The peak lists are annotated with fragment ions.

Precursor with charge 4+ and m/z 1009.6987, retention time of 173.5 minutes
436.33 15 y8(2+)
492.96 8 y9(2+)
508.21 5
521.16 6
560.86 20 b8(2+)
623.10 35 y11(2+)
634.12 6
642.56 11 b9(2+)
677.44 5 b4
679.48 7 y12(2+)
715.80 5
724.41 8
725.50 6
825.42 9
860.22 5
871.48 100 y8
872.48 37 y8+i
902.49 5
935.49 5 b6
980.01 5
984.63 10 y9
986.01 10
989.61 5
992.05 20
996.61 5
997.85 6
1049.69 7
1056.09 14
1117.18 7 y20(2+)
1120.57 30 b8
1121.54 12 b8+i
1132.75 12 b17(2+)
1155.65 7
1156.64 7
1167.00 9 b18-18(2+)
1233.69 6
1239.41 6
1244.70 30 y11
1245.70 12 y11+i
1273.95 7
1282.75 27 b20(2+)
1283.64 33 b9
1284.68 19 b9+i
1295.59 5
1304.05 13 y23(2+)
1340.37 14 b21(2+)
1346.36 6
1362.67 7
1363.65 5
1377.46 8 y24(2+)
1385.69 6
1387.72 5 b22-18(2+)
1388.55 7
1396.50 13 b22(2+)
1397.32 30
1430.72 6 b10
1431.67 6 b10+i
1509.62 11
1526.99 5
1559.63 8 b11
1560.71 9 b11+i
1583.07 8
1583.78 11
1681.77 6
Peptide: [+229.1629]-ANFDEENAYFEDEEEDSSNVDLPYIPAENSPTR
Confidence in the match: 0.90
Modifications: a TMT 6/10/11-plex tag on the N-terminus
Molecular formula: C171[13C]4H252N41[15N]O68
Calculated monoisotopic mass: 4034.7657 Da
Error: +0.0 ppm
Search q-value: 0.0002
Organism: Homo sapiens
Order taken from the database: A1-D4, N7-A8, D12-E13, E14-S17, S18-V20, P23-Y24, P26-R33

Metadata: This sample is of Homo sapiens origin. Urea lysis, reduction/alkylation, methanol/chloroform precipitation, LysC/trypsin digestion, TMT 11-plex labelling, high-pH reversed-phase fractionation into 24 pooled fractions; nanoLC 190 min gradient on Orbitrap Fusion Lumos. Recorded for this sample: run type: fraction series; strain: Jurkat; material: cells; health: T-cell acute lymphoblastic leukemia cell line; time: 4 hours; tmt channels: vehicle (DMSO) x3, ALV1 1 µM, ALV2 1 µM; fraction: 23. Proteins were digested with trypsin. Spectra from Orbitrap Fusion Lumos, fragmentation method CID. Fragments were measured at unit resolution, so match them within 0.5 m/z.